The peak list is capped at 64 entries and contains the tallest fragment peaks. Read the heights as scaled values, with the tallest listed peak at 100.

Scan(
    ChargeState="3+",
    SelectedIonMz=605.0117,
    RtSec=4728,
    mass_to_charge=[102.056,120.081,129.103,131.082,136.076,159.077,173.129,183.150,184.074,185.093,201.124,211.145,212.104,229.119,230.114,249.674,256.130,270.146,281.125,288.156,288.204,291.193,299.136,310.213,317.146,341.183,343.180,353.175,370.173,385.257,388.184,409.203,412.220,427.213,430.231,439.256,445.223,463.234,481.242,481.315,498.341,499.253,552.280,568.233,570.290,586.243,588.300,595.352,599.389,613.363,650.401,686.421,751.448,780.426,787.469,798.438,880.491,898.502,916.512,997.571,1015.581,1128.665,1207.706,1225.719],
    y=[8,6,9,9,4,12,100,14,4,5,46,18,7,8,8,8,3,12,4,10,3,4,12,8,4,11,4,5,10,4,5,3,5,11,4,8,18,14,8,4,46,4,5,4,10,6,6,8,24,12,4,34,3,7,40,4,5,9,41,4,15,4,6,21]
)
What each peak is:
102.056  immonium E
131.082  int(SA-28)
159.077  int(SA)
173.129  a2
183.150  int(PL-28)
201.124  b2
211.145  int(PL)
212.104  int(SAA-18)
229.119  int(VE)
230.114  int(SAA)
249.674  y4(2+)
256.130  int(SAP)
270.146  b3-18
288.156  b3
288.204  y2
291.193  y5-18(2+)
310.213  int(PLV)
317.146  int(SAAS)
341.183  b4-18
412.220  b5-18
430.231  b5
439.256  int(PLVE)
481.315  y4-17
498.341  y4
499.253  b6-18
570.290  b7-18
588.300  b7
599.389  y5
613.363  y11(2+)
686.421  y6
780.426  b9-18
787.469  y7
798.438  b9
898.502  y8-18
916.512  y8
997.571  y9-18
1015.581  y9
1128.665  y10
1207.706  y11-18
1225.719  y11
Candidate: SLSAASAPLVETSTPLRL
Probability correct: 99%
Other possibilities: none in contention
Bond coverage: 12 of 17 | Order not shown by the fragments: S1-L2, S6-A7, P15-L16, R17-L18

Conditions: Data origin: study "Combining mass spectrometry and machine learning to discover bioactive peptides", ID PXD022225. Sample organism: Mus musculus. Conditions of this sample: material: brain; strain: C57BL/KS; genotype: Lepr db/+; health: lean control; time: age 15 weeks. No protease was used to prepare these peptides. Precursors were fragmented using HCD.